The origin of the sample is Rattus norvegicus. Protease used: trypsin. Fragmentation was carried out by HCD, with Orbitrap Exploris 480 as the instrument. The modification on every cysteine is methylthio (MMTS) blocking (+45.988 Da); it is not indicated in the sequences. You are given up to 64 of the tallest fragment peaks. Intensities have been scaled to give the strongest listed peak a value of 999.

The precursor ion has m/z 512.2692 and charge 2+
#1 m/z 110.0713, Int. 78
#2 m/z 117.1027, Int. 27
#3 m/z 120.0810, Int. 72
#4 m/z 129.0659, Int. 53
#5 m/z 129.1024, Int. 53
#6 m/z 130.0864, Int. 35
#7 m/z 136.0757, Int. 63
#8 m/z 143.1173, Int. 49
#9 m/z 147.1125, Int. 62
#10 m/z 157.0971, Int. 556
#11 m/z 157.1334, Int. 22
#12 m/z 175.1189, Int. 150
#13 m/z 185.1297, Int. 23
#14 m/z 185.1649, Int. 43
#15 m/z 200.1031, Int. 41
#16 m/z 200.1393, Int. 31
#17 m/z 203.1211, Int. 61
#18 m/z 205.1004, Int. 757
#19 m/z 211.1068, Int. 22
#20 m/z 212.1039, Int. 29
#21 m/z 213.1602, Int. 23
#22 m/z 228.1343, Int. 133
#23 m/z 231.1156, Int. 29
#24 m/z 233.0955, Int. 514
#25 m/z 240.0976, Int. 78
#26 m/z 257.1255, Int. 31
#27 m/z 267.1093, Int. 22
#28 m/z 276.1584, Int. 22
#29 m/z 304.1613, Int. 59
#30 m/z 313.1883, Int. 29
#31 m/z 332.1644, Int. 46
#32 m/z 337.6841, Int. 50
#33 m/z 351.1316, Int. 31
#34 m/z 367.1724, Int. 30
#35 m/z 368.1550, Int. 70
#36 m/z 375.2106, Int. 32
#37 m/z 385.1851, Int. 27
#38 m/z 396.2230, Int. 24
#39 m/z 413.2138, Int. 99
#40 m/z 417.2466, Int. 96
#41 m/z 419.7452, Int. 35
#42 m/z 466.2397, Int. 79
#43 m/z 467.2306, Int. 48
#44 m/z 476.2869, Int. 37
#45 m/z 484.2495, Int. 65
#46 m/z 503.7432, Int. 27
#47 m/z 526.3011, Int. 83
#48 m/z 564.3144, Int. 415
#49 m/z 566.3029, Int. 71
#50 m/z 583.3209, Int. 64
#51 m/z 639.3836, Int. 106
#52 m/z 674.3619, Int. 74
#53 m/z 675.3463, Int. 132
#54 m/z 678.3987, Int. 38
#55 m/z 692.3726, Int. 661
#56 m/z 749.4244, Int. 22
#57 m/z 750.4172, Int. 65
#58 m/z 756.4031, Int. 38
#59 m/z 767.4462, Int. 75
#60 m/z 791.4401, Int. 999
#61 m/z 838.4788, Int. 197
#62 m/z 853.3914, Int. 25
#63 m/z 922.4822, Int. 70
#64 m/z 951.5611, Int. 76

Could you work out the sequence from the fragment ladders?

The precursor is at m/z 512.2692, its charge is 2+, and its neutral mass is 1022.524 Da.

For the y series, read from the C-terminus and start from water plus a proton (19.018):
y1 175.1189: +156.1011 = R
y2 304.1613: +129.0424 = E
y3 417.2466: +113.0853 = L/I
y4 564.3144: +147.0678 = F
y5 692.3726: +128.0582 = Q
y6 791.4401: +99.0675 = V
y7 922.4822: +131.0421 = M
Remaining mass between the last y ion and MH+: 101.05 = T

Start at 1.007 (a proton) and follow the b series from the N-terminus:
b2 233.0955: +232.0882 = a mass that would fit M + T
b3 332.1644: +99.0689 = V

The matched peptide is TMVQFLER, calculated mass 1022.522 Da. The ladders do not distinguish L from I.

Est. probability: 99%
Fragment matches: y1 = 175.1189 | y2 = 304.1613 | y3 = 417.2466 | y4 = 564.3144 | y5 = 692.3726 | y6 = 791.4401 | y6(2+) = 396.2230 | y7 = 922.4822 | b2 = 233.0955 | b3 = 332.1644 | y5-18 = 674.3619 | y5-17 = 675.3463 | y5-18(2+) = 337.6841 | a2 = 205.1004 | VQ-28 internal = 200.1393 | MV-28 internal = 203.1211 | VQ internal = 228.1343 | MV internal = 231.1156 | imm(F) = 120.0810
Likely interfering peptide: QQQVVIAQLLHEK (3+), giving y1 = 147.1125 | b2 = 257.1255 | b3 = 385.1851 | y3 = 413.2138 | b4 = 484.2495 | y4 = 526.3011 | b5 = 583.3209 | y5 = 639.3836 | b7 = 767.4462 | y7 = 838.4788 | y8 = 951.5611